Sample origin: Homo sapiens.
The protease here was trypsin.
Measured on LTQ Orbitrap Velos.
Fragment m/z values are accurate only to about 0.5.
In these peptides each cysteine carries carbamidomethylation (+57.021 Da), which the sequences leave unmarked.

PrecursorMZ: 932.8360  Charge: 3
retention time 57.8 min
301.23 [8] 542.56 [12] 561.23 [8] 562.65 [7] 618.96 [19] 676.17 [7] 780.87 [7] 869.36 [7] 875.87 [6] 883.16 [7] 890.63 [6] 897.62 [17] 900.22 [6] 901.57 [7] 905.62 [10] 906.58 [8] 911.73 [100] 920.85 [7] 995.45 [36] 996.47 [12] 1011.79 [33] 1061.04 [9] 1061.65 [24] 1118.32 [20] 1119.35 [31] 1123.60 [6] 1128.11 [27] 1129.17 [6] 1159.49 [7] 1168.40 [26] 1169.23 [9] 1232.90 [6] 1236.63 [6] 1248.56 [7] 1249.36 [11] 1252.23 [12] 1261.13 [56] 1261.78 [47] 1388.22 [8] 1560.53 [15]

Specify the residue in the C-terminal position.
It is lysine (K).

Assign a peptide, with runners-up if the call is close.
* M[Oxidation]KGEVDVSLANVEGDLKGPALDIKGPK [confident]

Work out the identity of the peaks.
mz,ion
301.23,y3
542.56,y5
561.23,b5
618.96,y12++
676.17,b6
780.87,b15++
875.87,y17++
901.57,b17++
911.73,y18++
920.85,b18-H2O++
995.45,y10
996.47,y10 13C
1011.79,y20++
1061.04,y21++
1118.32,y22++
1119.35,b22-H2O++ or b22-NH3++
1123.60,y11
1128.11,b22++
1168.40,y23++
1232.90,y24++
1236.63,y12
1248.56,b24++
1252.23,y25-H2O++
1261.13,y25++
1560.53,b15

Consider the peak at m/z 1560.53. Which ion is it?
Assignment for m/z 1560.53: b15, i.e. the first 15 residues (MKGEVDVSLANVEGD), charge 1+.

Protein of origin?
Neuroblast differentiation-associated protein AHNAK (AHNAK, Q09666), residues 3233 to 3259.

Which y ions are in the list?
y3, y5, y10, y11, y12, y17, y18, y20, y21, y22, y23, y24 and y25.

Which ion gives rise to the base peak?
m/z 911.73 is identified as y18++, representing the last 18 residues (ANVEGDLKGPALDIKGPK), charge 2+.